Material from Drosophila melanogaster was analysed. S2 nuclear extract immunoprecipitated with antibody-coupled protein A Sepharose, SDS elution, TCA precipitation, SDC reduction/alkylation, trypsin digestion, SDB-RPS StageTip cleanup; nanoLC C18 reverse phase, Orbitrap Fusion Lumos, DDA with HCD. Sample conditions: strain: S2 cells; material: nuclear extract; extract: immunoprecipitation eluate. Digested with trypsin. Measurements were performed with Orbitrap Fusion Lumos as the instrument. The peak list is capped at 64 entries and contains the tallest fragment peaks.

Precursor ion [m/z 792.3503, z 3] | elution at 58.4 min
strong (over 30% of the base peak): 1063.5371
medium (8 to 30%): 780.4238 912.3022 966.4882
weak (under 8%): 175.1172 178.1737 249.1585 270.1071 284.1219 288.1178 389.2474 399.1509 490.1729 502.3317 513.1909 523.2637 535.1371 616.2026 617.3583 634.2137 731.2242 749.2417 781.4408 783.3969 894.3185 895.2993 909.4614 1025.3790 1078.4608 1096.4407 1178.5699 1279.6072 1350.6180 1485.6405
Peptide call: DGSC[+57.0215]DVDYLATDPGEYDITIR
Match confidence: 99%
Modified residues: carbamidomethylation on C4
Elemental formula: C100H151N25O40S
Calculated mass: 2374.0271 Da
Bonds covered: 15 of 20
Source protein: Filamin-A (cher, Q9VEN1)
Position in protein: 987-1007
Taxon: Drosophila melanogaster
Ion assignments: y1 = 175.1172; y3 = 389.2474; y4 = 502.3317; y5 = 617.3583; y6 = 780.4238; y7 = 909.4614; y8 = 966.4882; y9 = 1063.5371; y10 = 1178.5699; y11 = 1279.6072; b5 = 535.1371; b6 = 634.2137; b7 = 749.2417; b8 = 912.3022; b9 = 1025.3790; b10 = 1096.4407; y9-18(2+) = 523.2637; b6-18 = 616.2026; b7-18 = 731.2242; int(DPG) = 270.1071; int(PGE) = 284.1219; int(ATD) = 288.1178; int(DPGE) = 399.1509